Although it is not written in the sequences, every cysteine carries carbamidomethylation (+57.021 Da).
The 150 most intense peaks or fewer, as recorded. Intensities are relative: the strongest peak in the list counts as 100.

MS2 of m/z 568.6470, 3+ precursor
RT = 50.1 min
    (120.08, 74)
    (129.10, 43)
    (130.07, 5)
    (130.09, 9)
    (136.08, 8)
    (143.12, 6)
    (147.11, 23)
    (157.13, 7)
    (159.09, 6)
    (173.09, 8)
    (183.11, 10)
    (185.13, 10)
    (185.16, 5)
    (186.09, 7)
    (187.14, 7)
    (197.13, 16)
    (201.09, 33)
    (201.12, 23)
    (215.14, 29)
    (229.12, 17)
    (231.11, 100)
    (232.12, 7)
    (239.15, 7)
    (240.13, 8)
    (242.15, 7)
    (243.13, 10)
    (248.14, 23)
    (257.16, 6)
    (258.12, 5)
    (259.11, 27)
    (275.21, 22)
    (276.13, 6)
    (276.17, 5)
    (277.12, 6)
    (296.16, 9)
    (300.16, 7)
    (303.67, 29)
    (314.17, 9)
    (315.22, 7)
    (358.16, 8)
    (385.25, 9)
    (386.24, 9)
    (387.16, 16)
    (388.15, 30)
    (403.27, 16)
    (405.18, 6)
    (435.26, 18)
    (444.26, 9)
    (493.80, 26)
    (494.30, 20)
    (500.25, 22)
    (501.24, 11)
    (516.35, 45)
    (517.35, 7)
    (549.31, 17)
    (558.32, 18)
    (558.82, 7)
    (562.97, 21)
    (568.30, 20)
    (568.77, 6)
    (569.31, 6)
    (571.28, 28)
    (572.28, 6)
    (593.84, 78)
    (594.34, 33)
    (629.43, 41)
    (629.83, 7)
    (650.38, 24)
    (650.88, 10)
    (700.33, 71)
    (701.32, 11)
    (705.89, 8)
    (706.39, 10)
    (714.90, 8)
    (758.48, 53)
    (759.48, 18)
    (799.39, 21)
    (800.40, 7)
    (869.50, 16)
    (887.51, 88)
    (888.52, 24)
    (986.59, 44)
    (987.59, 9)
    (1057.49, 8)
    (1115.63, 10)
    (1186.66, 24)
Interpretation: QFEIAEVEELLQKK
Conf.: very strong
Elemental formula: C77H126N18O25 | Explained intensity: 83% | Bonds covered: 12 of 13 | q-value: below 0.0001 | Order not fixed by the main ion series: Q1-F2
Peak assignments: 120.08 = imm(F); 129.10 = y1-H2O; 130.09 = y1-NH3; 147.11 = y1; 157.13 = internal IA-CO; 173.09 = internal AE-CO; 185.13 = internal IA; 201.09 = internal AE; 201.12 = internal EV-CO; 215.14 = internal EI-CO; 229.12 = internal EV; 242.15 = internal LQ; 243.13 = internal EI; 248.14 = a2; 257.16 = internal QK; 258.12 = b2-H2O; 259.11 = b2-NH3; 275.21 = y2; 276.13 = b2; 277.12 = internal FE; 296.16 = internal EIA-H2O; 300.16 = internal AEV; 314.17 = internal EIA; 315.22 = y5^2; 358.16 = internal EVE; 386.24 = y3-NH3; 387.16 = b3-H2O; 388.15 = b3-NH3; 403.27 = y3; 405.18 = b3; 435.26 = y7-H2O^2; 444.26 = y7^2; 493.80 = y8^2; 494.30 = y8^2 iso1; 500.25 = b4-H2O; 501.24 = b4-NH3; 516.35 = y4; 517.35 = y4 iso1; 549.31 = y9-H2O^2; 558.32 = y9^2; 558.82 = y9^2 iso1; 562.97 = prec-NH3^3; 571.28 = b5-H2O; 572.28 = b5-NH3; 593.84 = y10^2; 594.34 = y10^2 iso1; 629.43 = y5; 650.38 = y11^2; 650.88 = y11^2 iso1; 700.33 = b6-H2O; 701.32 = b6-NH3; 705.89 = y12-H2O^2; 706.39 = y12-NH3^2; 714.90 = y12^2; 758.48 = y6; 759.48 = y6 iso1; 799.39 = b7-H2O; 800.40 = b7-H2O iso1; 869.50 = y7-H2O; 887.51 = y7; 888.52 = y7 iso1; 986.59 = y8; 987.59 = y8 iso1; 1057.49 = b9-H2O; 1115.63 = y9; 1186.66 = y10

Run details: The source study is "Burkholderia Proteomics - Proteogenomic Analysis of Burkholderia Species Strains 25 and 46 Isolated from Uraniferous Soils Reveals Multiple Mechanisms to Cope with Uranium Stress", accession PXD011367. Organism: Burkholderia sp. H5.7(2011). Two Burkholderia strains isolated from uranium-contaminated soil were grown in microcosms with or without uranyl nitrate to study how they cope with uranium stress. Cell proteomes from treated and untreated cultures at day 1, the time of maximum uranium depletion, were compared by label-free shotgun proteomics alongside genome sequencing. The sample: strain: SRS-46; genome: SAMN08567954; material: cells; treatment: uranyl nitrate; dose: 1000 µM uranium; time: 1 day; medium: 4 M medium with 0.04% yeast extract. Digestion was done with trypsin. The mass spectrometer was Q Exactive.